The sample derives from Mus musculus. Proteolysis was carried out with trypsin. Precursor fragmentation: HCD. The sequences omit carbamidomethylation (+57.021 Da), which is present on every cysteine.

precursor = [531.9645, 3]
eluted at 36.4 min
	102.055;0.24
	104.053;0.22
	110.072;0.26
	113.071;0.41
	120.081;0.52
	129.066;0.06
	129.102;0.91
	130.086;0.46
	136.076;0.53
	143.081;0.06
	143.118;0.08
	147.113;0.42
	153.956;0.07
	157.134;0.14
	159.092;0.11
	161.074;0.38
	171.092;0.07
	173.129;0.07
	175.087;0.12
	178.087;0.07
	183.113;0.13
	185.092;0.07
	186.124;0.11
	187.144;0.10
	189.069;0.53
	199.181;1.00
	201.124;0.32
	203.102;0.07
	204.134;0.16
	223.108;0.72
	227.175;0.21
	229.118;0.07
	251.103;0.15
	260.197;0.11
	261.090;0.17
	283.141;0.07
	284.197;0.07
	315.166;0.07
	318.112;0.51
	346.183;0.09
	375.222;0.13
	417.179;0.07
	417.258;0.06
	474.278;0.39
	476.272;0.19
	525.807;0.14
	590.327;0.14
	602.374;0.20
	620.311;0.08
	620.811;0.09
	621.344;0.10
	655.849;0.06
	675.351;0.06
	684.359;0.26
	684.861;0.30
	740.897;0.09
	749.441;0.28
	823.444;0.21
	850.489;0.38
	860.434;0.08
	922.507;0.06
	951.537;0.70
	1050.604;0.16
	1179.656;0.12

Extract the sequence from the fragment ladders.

With m/z 531.9645 and charge 3+, the precursor has a neutral mass of 1592.872 Da.

y ions: C-terminus first, starting mass water plus a proton (19.018):
y1 147.113: +128.095 = K
y3 417.258: +270.145 = a gap (could be N + R, in either order)
y4 474.278: +57.020 = G
y5 602.374: +128.096 = K
y6 749.441: +147.067 = F
y7 850.489: +101.048 = T
y8 951.537: +101.048 = T
y9 1050.604: +99.067 = V
y10 1179.656: +129.052 = E
Gap from the last y ion to MH+: 414.22 = an unread stretch

b series, read from the N-terminus, beginning at a proton (1.007):
b2 227.175: +226.168 = maybe L/I + L/I
b3 284.197: +57.022 = G

From b 284.197, y 1179.656 and the neutral mass: 131.03 = M

Result: {226.168}GMEVTTFKG{270.145}K, incomplete where a mass is shown.

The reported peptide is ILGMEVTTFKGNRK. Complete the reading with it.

IL weighs 226.168, for the gap of 226.168.
NR weighs 270.144, for the gap of 270.145.
The peptide's calculated mass is 1592.871 Da.

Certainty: 0.99
Peak annotations:
- 102.06: immonium E
- 104.05: immonium M
- 120.08: immonium F
- 129.10: y1-H2O
- 130.09: y1-NH3
- 147.11: y1
- 161.07: int GM-CO
- 173.13: int VT-CO
- 183.11: int VT-H2O
- 185.09: int TT-H2O
- 186.12: int KG
- 189.07: int GM
- 199.18: a2
- 201.12: int VT
- 203.10: int TT
- 227.18: b2
- 229.12: int EV
- 261.09: int ME
- 284.20: b3
- 318.11: int GME
- 375.22: y6^2+
- 417.18: int GMEV
- 417.26: y3
- 474.28: y4
- 476.27: y8^2+
- 525.81: y9^2+
- 590.33: y10^2+
- 602.37: y5
- 655.85: y11^2+
- 675.35: y12-H2O^2+
- 684.36: y12^2+
- 684.86: y12^2+ isotope
- 740.90: y13^2+
- 749.44: y6
- 850.49: y7
- 951.54: y8
- 1050.60: y9
- 1179.66: y10